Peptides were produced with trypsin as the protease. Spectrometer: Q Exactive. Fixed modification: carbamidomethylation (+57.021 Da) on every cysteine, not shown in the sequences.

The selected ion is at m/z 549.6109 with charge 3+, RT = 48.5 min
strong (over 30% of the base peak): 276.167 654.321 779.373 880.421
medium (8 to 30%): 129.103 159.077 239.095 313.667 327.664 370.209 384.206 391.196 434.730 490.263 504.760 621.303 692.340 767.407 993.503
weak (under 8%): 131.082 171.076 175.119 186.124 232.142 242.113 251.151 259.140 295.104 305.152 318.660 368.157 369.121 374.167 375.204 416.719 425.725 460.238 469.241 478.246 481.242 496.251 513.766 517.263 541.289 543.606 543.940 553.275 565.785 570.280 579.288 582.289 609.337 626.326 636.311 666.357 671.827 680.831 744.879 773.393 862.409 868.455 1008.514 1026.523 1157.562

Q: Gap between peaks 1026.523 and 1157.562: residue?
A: Here the gap is 131.039, a match for methionine (M) with its residue mass of 131.040.

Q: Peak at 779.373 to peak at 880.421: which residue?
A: They sit 101.048 apart, and that matches threonine (T) (residue mass 101.048).

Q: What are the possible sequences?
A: TGKTEHLTSAMVDTR
P(correct): 0.99

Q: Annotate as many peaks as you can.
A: y1+ 175.12, y2+ 276.17, y3+ 391.20, y4+ 490.26, y5+ 621.30, y6+ 692.34, y7+ 779.37, y8+ 880.42, y9+ 993.50, y10++ 565.79, y12++ 680.83, y13++ 744.88, y14++ 773.39, b2+ 159.08, b5+ 517.26, b6+ 654.32, b6++ 327.66, b7+ 767.41, b7++ 384.21, b8+ 868.46, b8++ 434.73, b9++ 478.25, b10+ 1026.52, b10++ 513.77, b11+ 1157.56, b11++ 579.29, y2-NH3+ 259.14, y3-NH3+ 374.17, y8-H2O+ 862.41, y12-H2O++ 671.83, b4-H2O+ 370.21, b6-H2O+ 636.31, b6-H2O++ 318.66, b7-H2O++ 375.20, b8-H2O++ 425.73, b9-H2O++ 469.24, b10-H2O+ 1008.51, b10-H2O++ 504.76, b11-H2O++ 570.28, a2+ 131.08, a6+ 626.33, precursor-H2O+++ 543.61, precursor-NH3+++ 543.94, int. GK 186.12, int. HL 251.15, int. TEH 368.16, int. TEHL 481.24, int. KTEH 496.25